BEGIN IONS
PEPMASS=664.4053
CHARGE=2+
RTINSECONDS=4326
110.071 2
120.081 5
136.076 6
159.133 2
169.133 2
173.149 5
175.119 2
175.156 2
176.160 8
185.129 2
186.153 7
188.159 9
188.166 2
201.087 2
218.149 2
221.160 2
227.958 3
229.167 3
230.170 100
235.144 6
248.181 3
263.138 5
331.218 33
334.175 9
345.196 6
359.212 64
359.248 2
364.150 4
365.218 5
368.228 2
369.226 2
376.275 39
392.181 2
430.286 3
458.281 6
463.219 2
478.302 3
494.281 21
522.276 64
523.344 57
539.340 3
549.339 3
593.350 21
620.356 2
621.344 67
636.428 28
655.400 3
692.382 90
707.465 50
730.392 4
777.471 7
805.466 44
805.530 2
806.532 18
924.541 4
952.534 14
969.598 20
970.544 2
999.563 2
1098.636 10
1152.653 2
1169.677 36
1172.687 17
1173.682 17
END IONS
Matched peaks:
imm. F	120.081
imm. Y	136.076
internal-AI	185.129
cleaved tag	230.170
internal-YV-CO	235.144
internal-YV	263.138
a1	331.218
internal-YVA	334.175
b1	359.212
y1-NH3	359.248
y1	376.275
a2	494.281
b2	522.276
y2	523.344
a3	593.350
b3	621.344
y3	636.428
precursor-H2O++	655.400
b4	692.382
y4	707.465
a5	777.471
b5	805.466
y5	806.532
a6	924.541
b6	952.534
y6	969.598
Likeliest peptide: [TMT6plex]-EYVAIFK[TMT6plex]
ID confidence: secure, 99%
PTMs: a TMT 6/10/11-plex tag on the N-terminus and a TMT 6/10/11-plex tag on K7
Monoisotopic mass: 1326.7953 Da
Precursor mass error: +0.5 ppm
Matched intensity: 80%
Bonds covered: 6 of 6
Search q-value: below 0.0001
Neutral mass: 1326.796 Da

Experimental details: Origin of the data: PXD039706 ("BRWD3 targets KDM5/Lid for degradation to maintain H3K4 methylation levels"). The specimen is from Drosophila melanogaster. The sample: material: embryos; time: 18-24 h after egg laying; extract: anti-HA immunoprecipitation; mixed conditions: BRWD3-HA IP and Oregon-R control IP, 3 replicates each. The digesting enzyme was trypsin. Which instrument and fragmentation? Orbitrap Fusion and HCD.